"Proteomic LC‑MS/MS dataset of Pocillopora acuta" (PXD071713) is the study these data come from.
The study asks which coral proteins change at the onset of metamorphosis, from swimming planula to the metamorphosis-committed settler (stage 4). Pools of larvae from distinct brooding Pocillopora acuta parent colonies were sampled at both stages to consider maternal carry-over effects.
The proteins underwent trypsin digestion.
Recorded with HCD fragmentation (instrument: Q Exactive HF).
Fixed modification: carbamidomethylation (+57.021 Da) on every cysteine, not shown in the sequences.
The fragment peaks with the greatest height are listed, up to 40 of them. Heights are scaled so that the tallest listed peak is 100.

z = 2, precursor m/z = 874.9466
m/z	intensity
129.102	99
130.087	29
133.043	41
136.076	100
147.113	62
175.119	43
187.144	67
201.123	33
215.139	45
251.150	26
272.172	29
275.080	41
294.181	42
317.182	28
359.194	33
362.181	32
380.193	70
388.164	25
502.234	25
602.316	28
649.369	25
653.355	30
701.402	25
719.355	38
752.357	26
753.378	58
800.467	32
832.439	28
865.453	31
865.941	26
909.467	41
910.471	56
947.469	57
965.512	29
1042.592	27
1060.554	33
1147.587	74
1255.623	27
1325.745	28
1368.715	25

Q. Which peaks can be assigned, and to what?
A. y1-H2O at 129.102 | y1-NH3 at 130.087 | imm(C(cam)) at 133.043 | y1 at 147.113 | a2 at 187.144 | b2 at 215.139 | internal ICN at 388.164 | y6 at 719.355 | y7 at 832.439 | precursor-H2O++ at 865.941 | y8 at 947.469 | y9 at 1060.554 | y10 at 1147.587

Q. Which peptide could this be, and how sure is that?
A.
- TICNLSIDLSEENLK [0.90]